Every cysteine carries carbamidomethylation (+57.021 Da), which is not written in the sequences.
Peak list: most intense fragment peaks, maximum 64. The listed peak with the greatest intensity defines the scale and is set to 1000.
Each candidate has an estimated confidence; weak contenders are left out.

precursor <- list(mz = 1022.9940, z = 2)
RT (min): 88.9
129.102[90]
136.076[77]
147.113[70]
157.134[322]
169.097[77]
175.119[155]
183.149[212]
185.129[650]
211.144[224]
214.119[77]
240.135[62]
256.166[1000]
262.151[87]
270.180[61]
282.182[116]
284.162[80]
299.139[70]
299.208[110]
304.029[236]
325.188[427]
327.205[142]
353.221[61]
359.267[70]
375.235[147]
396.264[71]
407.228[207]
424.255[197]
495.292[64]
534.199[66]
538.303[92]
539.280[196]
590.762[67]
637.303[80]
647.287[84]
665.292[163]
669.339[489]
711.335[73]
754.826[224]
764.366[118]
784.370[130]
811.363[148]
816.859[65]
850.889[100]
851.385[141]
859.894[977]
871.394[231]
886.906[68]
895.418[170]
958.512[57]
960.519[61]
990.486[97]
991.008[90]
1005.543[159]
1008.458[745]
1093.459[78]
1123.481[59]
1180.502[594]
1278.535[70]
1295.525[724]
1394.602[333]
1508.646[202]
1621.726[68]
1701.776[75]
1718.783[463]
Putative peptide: ALAAPLNVN(+0.98)GDHSDMYLSR
Posterior probability: 0.99
Mods: deamidation on N9
Elemental formula: C87H137N25O30S
Calculated monoisotopic mass: 2043.9684 Da
Cleavages seen: 17 of 18
Neutral mass: 2043.973 Da
Order not fixed by the main ion series: A1-L2
What each peak is:
immonium Y	136.076
a2	157.134
int. AP	169.097
y1	175.119
int. PL-28	183.149
b2	185.129
int. PL	211.144
int. NV	214.119
int. AAP	240.135
b3	256.166
y2	262.151
int. APL	282.182
a4	299.208
int. PLN	325.188
b4	327.205
int. LAAP	353.221
y3	375.235
b5	424.255
y4	538.303
int. PLNVN(+0.98)	539.280
y10^2+	590.762
y5	669.339
y13^2+	754.826
y6	784.370
y14^2+	811.363
y15-18^2+	850.889
y15-17^2+	851.385
y15^2+	859.894
y7	871.394
y16-17^2+	886.906
y16^2+	895.418
y8	1008.458
y9	1123.481
y10	1180.502
y11	1295.525
y12	1394.602
y13	1508.646
y14	1621.726
y15	1718.783

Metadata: The sample comes from Helicobacter cinaedi CCUG 18818 = ATCC BAA-847. Experimental condition: strain: ATCC BAA-847. Protein cleavage by trypsin. What were the spectra measured on? Q Exactive HF.